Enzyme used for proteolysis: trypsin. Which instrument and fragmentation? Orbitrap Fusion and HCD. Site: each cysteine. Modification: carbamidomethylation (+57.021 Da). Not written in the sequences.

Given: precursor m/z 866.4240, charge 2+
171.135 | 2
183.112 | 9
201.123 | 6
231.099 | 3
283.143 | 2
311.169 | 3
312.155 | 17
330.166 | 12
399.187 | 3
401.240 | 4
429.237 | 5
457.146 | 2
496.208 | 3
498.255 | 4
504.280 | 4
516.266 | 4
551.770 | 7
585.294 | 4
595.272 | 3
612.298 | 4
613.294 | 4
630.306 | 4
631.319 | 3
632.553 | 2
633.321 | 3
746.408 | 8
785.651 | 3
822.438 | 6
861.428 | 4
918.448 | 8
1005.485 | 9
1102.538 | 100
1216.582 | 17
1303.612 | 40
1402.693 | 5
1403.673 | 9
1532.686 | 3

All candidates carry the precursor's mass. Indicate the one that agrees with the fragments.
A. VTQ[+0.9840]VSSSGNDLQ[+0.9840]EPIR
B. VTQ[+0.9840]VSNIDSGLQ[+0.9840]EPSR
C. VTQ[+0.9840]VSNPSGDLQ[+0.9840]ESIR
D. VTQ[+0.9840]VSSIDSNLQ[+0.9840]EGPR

The answer is VTQ[+0.9840]VSNPSGDLQ[+0.9840]ESIR, option C.

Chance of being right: 99%
Peak labels: 1102.54 is y10; 1303.61 is y12; 1216.58 is y11; 312.16 is b3-H2O; 330.17 is b3; 1005.49 is y9; 183.11 is b2-H2O; 918.45 is y8; 746.41 is y6; 551.77 is y10++; 201.12 is b2; 1402.69 is y13; 429.24 is b4; 613.29 is b6-NH3; 612.30 is b6-H2O; 401.24 is a4; 861.43 is y7; 630.31 is b6; 504.28 is y4; 498.26 is b5-H2O; 516.27 is b5; 633.32 is y5; 231.10 is TQ[+0.9840] internal